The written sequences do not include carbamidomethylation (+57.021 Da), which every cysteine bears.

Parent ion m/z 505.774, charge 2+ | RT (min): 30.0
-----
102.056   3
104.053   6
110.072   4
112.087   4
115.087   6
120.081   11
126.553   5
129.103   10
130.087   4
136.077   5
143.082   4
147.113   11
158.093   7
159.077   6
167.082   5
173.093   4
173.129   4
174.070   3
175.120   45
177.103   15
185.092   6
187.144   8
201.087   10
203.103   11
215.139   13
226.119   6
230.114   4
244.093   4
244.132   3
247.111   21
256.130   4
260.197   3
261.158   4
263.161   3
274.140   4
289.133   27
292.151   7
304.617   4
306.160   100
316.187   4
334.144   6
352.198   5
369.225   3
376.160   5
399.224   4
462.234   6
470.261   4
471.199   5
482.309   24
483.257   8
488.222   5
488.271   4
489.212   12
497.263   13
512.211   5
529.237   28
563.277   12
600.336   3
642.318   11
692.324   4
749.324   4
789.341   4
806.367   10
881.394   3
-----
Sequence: RQEDLPPR (90%)
Molecular formula: C42H71N15O14
Intensity explained: 25%
Backbone bonds with an ion: 3 of 7
Observed mass: 1009.533 Da
Order taken from the database: R1-D4
Ions assigned:
-----
102.056   3 "imm E"
104.053   6 "?"
110.072   4 "?"
112.087   4 "imm R-NH3"
115.087   6 "?"
120.081   11 "?"
126.553   5 "?"
129.103   10 "?"
130.087   4 "?"
136.077   5 "?"
143.082   4 "?"
147.113   11 "?"
158.093   7 "y1-NH3"
159.077   6 "?"
167.082   5 "?"
173.093   4 "?"
173.129   4 "?"
174.070   3 "?"
175.120   45 "y1"
177.103   15 "?"
185.092   6 "?"
187.144   8 "?"
201.087   10 "?"
203.103   11 "?"
215.139   13 "?"
226.119   6 "?"
230.114   4 "?"
244.093   4 "?"
244.132   3 "?"
247.111   21 "?"
256.130   4 "?"
260.197   3 "?"
261.158   4 "?"
263.161   3 "?"
274.140   4 "?"
289.133   27 "?"
292.151   7 "?"
304.617   4 "?"
306.160   100 "?"
316.187   4 "?"
334.144   6 "?"
352.198   5 "y3-NH3"
369.225   3 "y3"
376.160   5 "?"
399.224   4 "?"
462.234   6 "?"
470.261   4 "?"
471.199   5 "?"
482.309   24 "y4"
483.257   8 "?"
488.222   5 "?"
488.271   4 "?"
489.212   12 "?"
497.263   13 "p-NH3²⁺"
512.211   5 "b4-NH3"
529.237   28 "b4"
563.277   12 "?"
600.336   3 "?"
642.318   11 "b5"
692.324   4 "?"
749.324   4 "?"
789.341   4 "?"
806.367   10 "?"
881.394   3 "?"
-----

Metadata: Conditions of this sample: organism: Gallus gallus; fraction: high-pH fraction 7. Proteins were subjected to digestion with trypsin. Acquired on Q Exactive with HCD.